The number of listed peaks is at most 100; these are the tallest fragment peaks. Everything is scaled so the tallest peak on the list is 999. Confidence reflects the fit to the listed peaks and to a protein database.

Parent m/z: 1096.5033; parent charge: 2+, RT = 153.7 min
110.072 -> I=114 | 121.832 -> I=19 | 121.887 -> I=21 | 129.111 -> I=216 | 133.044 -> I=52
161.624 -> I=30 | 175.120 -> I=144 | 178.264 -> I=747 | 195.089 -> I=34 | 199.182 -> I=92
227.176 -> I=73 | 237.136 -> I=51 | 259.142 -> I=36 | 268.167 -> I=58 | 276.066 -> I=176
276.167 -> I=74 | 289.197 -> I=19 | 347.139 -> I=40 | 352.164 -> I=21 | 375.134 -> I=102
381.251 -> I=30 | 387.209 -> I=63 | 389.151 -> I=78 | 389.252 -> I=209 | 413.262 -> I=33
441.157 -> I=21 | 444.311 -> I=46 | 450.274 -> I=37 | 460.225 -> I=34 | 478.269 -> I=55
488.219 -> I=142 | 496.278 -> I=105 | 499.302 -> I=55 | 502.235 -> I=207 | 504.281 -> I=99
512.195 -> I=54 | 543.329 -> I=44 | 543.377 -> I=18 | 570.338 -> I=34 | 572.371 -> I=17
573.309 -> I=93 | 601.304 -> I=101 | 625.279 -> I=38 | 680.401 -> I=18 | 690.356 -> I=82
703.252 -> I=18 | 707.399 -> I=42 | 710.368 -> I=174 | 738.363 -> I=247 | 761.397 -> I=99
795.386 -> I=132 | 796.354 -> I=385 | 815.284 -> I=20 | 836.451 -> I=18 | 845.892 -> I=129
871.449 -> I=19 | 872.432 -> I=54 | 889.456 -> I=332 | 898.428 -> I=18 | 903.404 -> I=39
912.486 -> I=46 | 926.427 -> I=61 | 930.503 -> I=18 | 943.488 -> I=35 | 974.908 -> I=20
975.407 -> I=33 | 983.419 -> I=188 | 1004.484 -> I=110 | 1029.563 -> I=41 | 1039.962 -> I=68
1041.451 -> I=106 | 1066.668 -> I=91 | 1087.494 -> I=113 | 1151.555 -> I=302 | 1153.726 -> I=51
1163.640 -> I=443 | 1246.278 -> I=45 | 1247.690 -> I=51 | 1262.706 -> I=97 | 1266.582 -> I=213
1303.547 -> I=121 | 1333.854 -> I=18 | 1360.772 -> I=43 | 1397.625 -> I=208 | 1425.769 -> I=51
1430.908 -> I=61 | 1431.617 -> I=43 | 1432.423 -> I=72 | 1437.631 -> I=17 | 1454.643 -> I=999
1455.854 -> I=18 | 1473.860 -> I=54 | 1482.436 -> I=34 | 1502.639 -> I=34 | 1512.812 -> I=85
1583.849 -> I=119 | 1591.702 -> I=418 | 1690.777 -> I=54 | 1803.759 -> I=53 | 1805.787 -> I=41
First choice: LLC(+57.02)DVHGMDFDQAWDITR
Confidence: 99%
Chemical formula: C95H142N26O30S2; Precursor mass error: +4.3 ppm; Neutral mass: 2190.992 Da
Fragment matches:
immonium H: 110.072
immonium C(cam): 133.044
y1: 175.120
internal-HG: 195.089
a2: 199.182
b2: 227.176
internal-VH: 237.136
y2-NH3: 259.142
internal-C(+57.02)D: 276.066
y2: 276.167
internal-DVH: 352.164
internal-C(+57.02)DV: 375.134
b3: 387.209
internal-LC(+57.02)D: 389.151
y3: 389.252
internal-HGMD: 441.157
internal-LC(+57.02)DV: 488.219
b4: 502.235
y4: 504.281
internal-C(+57.02)DVH: 512.195
a5: 573.309
b5: 601.304
y10-NH3^2: 625.279
y5: 690.356
a6: 710.368
b6: 738.363
y6: 761.397
b7: 795.386
y13^2: 796.354
y14^2: 845.892
y7-H2O: 871.449
y7-NH3: 872.432
y7: 889.456
a8: 898.428
y15^2: 903.404
b8: 926.427
y16-NH3^2: 974.908
y16-NH3^2+i: 975.407
y16^2: 983.419
y8: 1004.484
y17^2: 1039.962
b9: 1041.451
parent-H2O^2: 1087.494
y9: 1151.555
y10: 1266.582
b11: 1303.547
y11: 1397.625
b12: 1431.617
y12: 1454.643
b13: 1502.639
y13: 1591.702
y14: 1690.777
b15: 1803.759
y15: 1805.787

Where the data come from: Material from Rhizobium etli CFN 42 was analysed. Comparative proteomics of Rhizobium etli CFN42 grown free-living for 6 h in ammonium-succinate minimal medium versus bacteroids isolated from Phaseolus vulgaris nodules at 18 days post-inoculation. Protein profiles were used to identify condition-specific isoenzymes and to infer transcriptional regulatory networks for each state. The sample: strain: CFN42; material: bacteroids from root nodules; setting: symbiosis with Phaseolus vulgaris; time: 18 days post-inoculation. Peptides were generated by digestion with trypsin. Acquisition details: instrument LTQ, fragmentation HCD.